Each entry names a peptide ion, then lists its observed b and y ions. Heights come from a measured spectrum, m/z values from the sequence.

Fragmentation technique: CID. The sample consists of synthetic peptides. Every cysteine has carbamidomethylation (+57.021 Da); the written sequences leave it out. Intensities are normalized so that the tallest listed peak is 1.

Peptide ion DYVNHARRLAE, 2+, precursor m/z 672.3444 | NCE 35
peak 219.0975 I=0.01 = y2
peak 279.0975 I=0.05 = b2
peak 315.1375 I=0.01 = b5++
peak 332.1816 I=0.01 = y3
peak 358.2141 I=0.01 = y6++
peak 378.1660 I=0.01 = b3
peak 426.7436 I=0.04 = y7++
peak 483.7650 I=0.02 = y8++
peak 488.2827 I=0.02 = y4
peak 492.2089 I=0.01 = b4
peak 506.7572 I=0.04 = b8++
peak 533.2993 I=0.20 = y9++
peak 563.2993 I=0.03 = b9++
peak 598.8178 I=0.23 = b10++
peak 614.8309 I=1.00 = y10++
peak 629.2678 I=0.01 = b5
peak 644.3839 I=0.01 = y5
peak 700.3049 I=0.01 = b6
peak 715.4210 I=0.01 = y6
peak 852.4799 I=0.01 = y7
peak 856.4060 I=0.02 = b7
peak 966.5228 I=0.01 = y8
peak 1012.5071 I=0.01 = b8
peak 1065.5912 I=0.01 = y9
peak 1125.5912 I=0.01 = b9
peak 1196.6283 I=0.01 = b10
peak 1228.6545 I=0.01 = y10

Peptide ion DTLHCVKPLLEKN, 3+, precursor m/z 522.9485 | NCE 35
peak 217.0819 I=0.06 = b2
peak 234.1161 I=0.01 = b4++
peak 252.1448 I=0.01 = y4++
peak 261.1557 I=0.05 = y2
peak 314.1314 I=0.01 = b5++
peak 330.1660 I=0.01 = b3
peak 357.2133 I=0.50 = y6++
peak 363.6656 I=0.01 = b6++
peak 390.1983 I=0.04 = y3
peak 421.2607 I=0.09 = y7++
peak 427.7131 I=0.07 = b7++
peak 467.2249 I=0.14 = b4
peak 470.7949 I=0.05 = y8++
peak 476.2395 I=0.08 = b8++
peak 503.2824 I=0.27 = y4
peak 532.7815 I=0.04 = b9++
peak 550.8102 I=0.16 = y9++
peak 589.3235 I=0.10 = b10++
peak 616.3665 I=0.09 = y5
peak 619.3397 I=0.70 = y10++
peak 627.2555 I=0.13 = b5
peak 653.8448 I=0.37 = b11++
peak 675.8818 I=0.27 = y11++
peak 713.4192 I=0.49 = y6
peak 717.8923 I=1.00 = b12++
peak 726.3239 I=0.54 = b6
peak 726.4056 I=0.54 = y12++
peak 841.5142 I=0.03 = y7
peak 854.4189 I=0.18 = b7
peak 940.5826 I=0.01 = y8
peak 951.4717 I=0.01 = b8
peak 1064.5558 I=0.02 = b9
peak 1100.6133 I=0.01 = y9
peak 1177.6398 I=0.02 = b10
peak 1306.6824 I=0.02 = b11

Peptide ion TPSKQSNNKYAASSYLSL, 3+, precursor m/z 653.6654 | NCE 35
peak 199.1077 I=0.01 = b2
peak 219.1339 I=0.08 = y2
peak 286.1397 I=0.01 = b3
peak 315.1663 I=0.01 = b6++
peak 332.2180 I=0.01 = y3
peak 372.1878 I=0.01 = b7++
peak 414.2347 I=0.01 = b4
peak 429.2092 I=0.01 = b8++
peak 493.2567 I=0.03 = b9++
peak 495.2813 I=0.02 = y4
peak 542.2933 I=0.02 = b5
peak 574.7884 I=0.08 = b10++
peak 582.3134 I=0.05 = y5
peak 608.8140 I=0.02 = y11++
peak 610.3069 I=0.48 = b11++
peak 629.3253 I=0.06 = b6
peak 665.8355 I=0.01 = y12++
peak 669.3454 I=0.01 = y6
peak 689.3415 I=0.07 = b13++
peak 732.8575 I=0.07 = b14++
peak 740.3825 I=0.04 = y7
peak 743.3682 I=0.02 = b7
peak 773.3808 I=0.02 = y14++
peak 811.4196 I=0.01 = y8
peak 814.3892 I=0.27 = b15++
peak 837.4283 I=0.01 = y15++
peak 857.4112 I=0.03 = b8
peak 870.9312 I=1.00 = b16++
peak 880.9443 I=0.02 = y16++
peak 914.4472 I=0.47 = b17++
peak 929.4707 I=0.01 = y17++
peak 974.4829 I=0.01 = y9
peak 985.5061 I=0.01 = b9
peak 1102.5779 I=0.01 = y10
peak 1148.5695 I=0.01 = b10
peak 1216.6208 I=0.01 = y11
peak 1219.6066 I=0.01 = b11
peak 1464.7078 I=0.01 = b14

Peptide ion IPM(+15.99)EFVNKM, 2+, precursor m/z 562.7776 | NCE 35
peak 211.1441 I=0.02 = b2
peak 246.1360 I=0.01 = y4++
peak 278.1533 I=0.04 = y2
peak 358.1795 I=0.01 = b3
peak 384.1915 I=0.01 = y6++
peak 392.1962 I=0.06 = y3
peak 457.7092 I=0.07 = y7++
peak 487.2221 I=0.05 = b4
peak 488.2520 I=0.11 = b8++
peak 491.2646 I=0.03 = y4
peak 506.2355 I=1.00 = y8++
peak 634.2905 I=0.08 = b5
peak 638.3331 I=0.04 = y5
peak 733.3589 I=0.13 = b6
peak 767.3756 I=0.04 = y6
peak 847.4019 I=0.12 = b7
peak 914.4110 I=0.09 = y7
peak 975.4968 I=0.05 = b8
peak 1011.4638 I=0.05 = y8

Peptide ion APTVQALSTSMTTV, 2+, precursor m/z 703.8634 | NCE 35
peak 219.1339 I=0.03 = y2
peak 270.1448 I=0.01 = b3
peak 320.1816 I=0.06 = y3
peak 369.2133 I=0.02 = b4
peak 451.2221 I=0.02 = y4
peak 497.2718 I=0.06 = b5
peak 538.2542 I=0.06 = y5
peak 568.3090 I=0.17 = b6
peak 639.3018 I=0.11 = y6
peak 681.3930 I=1.00 = b7
peak 726.3339 I=0.51 = y7
peak 768.4250 I=0.09 = b8
peak 839.4179 I=0.07 = y8
peak 869.4727 I=0.05 = b9
peak 910.4550 I=0.08 = y9
peak 956.5048 I=0.04 = b10
peak 1038.5135 I=0.09 = y10
peak 1087.5452 I=0.09 = b11
peak 1137.5820 I=0.01 = y11
peak 1188.5929 I=0.13 = b12
peak 1289.6406 I=0.01 = b13

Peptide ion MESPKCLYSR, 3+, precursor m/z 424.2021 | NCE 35
peak 175.1190 I=0.02 = y1
peak 213.1108 I=0.01 = y3++
peak 261.0904 I=0.20 = b2
peak 262.1510 I=0.06 = y2
peak 269.6528 I=0.01 = y4++
peak 287.1387 I=0.01 = b5++
peak 348.1224 I=0.02 = b3
peak 349.6682 I=0.05 = y5++
peak 367.1540 I=0.01 = b6++
peak 413.7156 I=0.06 = y6++
peak 425.2143 I=0.01 = y3
peak 445.1751 I=0.01 = b4
peak 462.2420 I=0.16 = y7++
peak 505.7580 I=1.00 = y8++
peak 538.2984 I=0.03 = y4
peak 548.7437 I=0.01 = b9++
peak 570.2793 I=0.36 = y9++
peak 573.2701 I=0.01 = b5
peak 698.3290 I=0.02 = y5
peak 733.3008 I=0.01 = b6
peak 826.4240 I=0.01 = y6
peak 846.3848 I=0.01 = b7
peak 923.4767 I=0.01 = y7

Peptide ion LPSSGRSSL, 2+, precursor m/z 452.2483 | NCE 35
peak 132.1019 I=0.01 = y1
peak 211.1441 I=0.09 = b2
peak 219.1339 I=0.02 = y2
peak 260.1479 I=0.01 = y5++
peak 298.1761 I=0.02 = b3
peak 303.6639 I=0.01 = y6++
peak 306.1660 I=0.01 = y3
peak 343.1850 I=0.01 = b7++
peak 347.1799 I=0.04 = y7++
peak 385.2082 I=0.01 = b4
peak 386.7010 I=0.07 = b8++
peak 395.7063 I=1.00 = y8++
peak 442.2296 I=0.01 = b5
peak 462.2671 I=0.01 = y4
peak 519.2885 I=0.05 = y5
peak 598.3307 I=0.01 = b6
peak 606.3206 I=0.08 = y6
peak 685.3628 I=0.02 = b7
peak 693.3526 I=0.27 = y7
peak 772.3948 I=0.01 = b8
peak 790.4053 I=0.07 = y8

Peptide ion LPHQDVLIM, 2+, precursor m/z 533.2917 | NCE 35
peak 150.0583 I=0.01 = y1
peak 211.1441 I=0.06 = b2
peak 263.1424 I=0.23 = y2
peak 296.1479 I=0.01 = b5++
peak 345.6821 I=0.02 = b6++
peak 348.2030 I=0.01 = b3
peak 376.2264 I=0.04 = y3
peak 402.2242 I=0.26 = b7++
peak 428.2233 I=0.05 = y7++
peak 458.7662 I=0.93 = b8++
peak 476.7497 I=1.00 = y8++
peak 590.3218 I=0.01 = y5
peak 591.2885 I=0.02 = b5
peak 690.3569 I=0.14 = b6
peak 718.3804 I=0.01 = y6
peak 803.4410 I=0.78 = b7
peak 855.4393 I=0.29 = y7
peak 916.5251 I=0.84 = b8
peak 952.4921 I=0.06 = y8

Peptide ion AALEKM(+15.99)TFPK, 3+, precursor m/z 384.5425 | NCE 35
peak 143.0815 I=1.00 = b2
peak 147.1128 I=0.21 = y1
peak 196.1206 I=0.01 = y3++
peak 244.1656 I=0.18 = y2
peak 256.1656 I=0.28 = b3
peak 257.1552 I=0.09 = b5++
peak 330.6729 I=0.34 = b6++
peak 381.1967 I=0.01 = b7++
peak 385.2082 I=0.01 = b4
peak 391.2340 I=0.03 = y3
peak 454.7310 I=0.05 = b8++
peak 492.2816 I=0.08 = y4
peak 503.2573 I=0.04 = b9++
peak 513.3031 I=0.15 = b5
peak 639.3171 I=0.02 = y5
peak 660.3385 I=0.01 = b6
peak 761.3862 I=0.01 = b7
peak 767.4120 I=0.03 = y6